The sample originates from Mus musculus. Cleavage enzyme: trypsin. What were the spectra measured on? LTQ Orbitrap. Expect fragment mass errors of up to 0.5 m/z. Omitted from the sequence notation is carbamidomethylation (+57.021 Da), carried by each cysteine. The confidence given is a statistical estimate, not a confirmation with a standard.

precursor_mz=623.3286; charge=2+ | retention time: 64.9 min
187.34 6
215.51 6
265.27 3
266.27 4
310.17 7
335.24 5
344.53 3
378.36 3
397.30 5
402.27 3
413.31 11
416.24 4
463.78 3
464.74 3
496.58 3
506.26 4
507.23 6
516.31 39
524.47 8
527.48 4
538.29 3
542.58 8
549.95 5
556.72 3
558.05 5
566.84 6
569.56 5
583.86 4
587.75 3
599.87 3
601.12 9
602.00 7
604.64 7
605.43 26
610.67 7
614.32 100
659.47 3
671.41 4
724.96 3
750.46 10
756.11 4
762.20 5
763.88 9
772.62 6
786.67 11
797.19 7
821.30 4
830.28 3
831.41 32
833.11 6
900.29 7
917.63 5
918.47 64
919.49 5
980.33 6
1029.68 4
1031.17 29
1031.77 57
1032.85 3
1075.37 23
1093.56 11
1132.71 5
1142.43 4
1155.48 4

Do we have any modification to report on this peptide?
Yes, specifically a heavy SILAC label on K10.

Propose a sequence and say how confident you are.
LTLSCEEFIK(+6) (0.99)

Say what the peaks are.
266.27,y2
310.17,b3-H2O
397.30,b4-H2O
413.31,y3
416.24,y6++
516.31,y8++
566.84,y9++
614.32,p-H2O++
671.41,y5
831.41,y6
918.47,y7
919.49,y7 isotope
1031.77,y8
1032.85,y8 isotope
1093.56,b9
1132.71,y9

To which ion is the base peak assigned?
m/z 614.32 is labelled p-H2O++, which refers to the whole peptide after loss of water.